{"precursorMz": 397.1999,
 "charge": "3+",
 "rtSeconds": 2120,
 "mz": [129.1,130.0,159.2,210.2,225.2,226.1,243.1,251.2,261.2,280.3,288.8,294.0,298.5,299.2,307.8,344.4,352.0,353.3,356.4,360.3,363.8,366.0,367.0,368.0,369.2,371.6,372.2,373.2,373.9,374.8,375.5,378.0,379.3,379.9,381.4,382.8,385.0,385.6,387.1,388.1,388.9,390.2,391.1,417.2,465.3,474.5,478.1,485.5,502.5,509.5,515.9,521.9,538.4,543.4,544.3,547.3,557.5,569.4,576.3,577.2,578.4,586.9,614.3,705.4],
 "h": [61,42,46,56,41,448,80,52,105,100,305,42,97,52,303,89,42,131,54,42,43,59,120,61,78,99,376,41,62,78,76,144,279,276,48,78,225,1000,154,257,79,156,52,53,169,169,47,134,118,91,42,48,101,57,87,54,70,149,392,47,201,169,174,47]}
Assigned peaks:
ion	m/z
y2+	261.2
y3+	390.2
y4+	576.3
y4++	288.8
y5+	705.4
y5++	353.3
y7++	474.5
y8++	538.4
b3+	356.4
b5+	614.3
b5++	307.8
y1-H2O+	129.1
y3-H2O+	372.2
y5-H2O++	344.4
b2-H2O+	225.2
b2-NH3+	226.1
b2+ or b4++	243.1
b7++ or y7-H2O++	465.3
Imm-W	159.2
y3+ 13C	391.1
y4+ 13C	577.2
Candidate sequences: {"NKIEEWENK": "99%"}
Modifications: none
Elemental formula: C52H80N14O18
Calculated monoisotopic mass: 1188.5775 Da
Error: +0.3 ppm
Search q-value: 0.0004
Residues the ladder does not order: N8-K9

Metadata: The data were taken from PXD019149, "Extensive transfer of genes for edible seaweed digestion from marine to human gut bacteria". The analysed material came from Bacteroides thetaiotaomicron. Sample conditions: strain: 3731. The enzyme used for digestion was trypsin. Data were collected with CID fragmentation on LTQ Orbitrap Classic. MS2 resolution: low (0.5 m/z tolerance).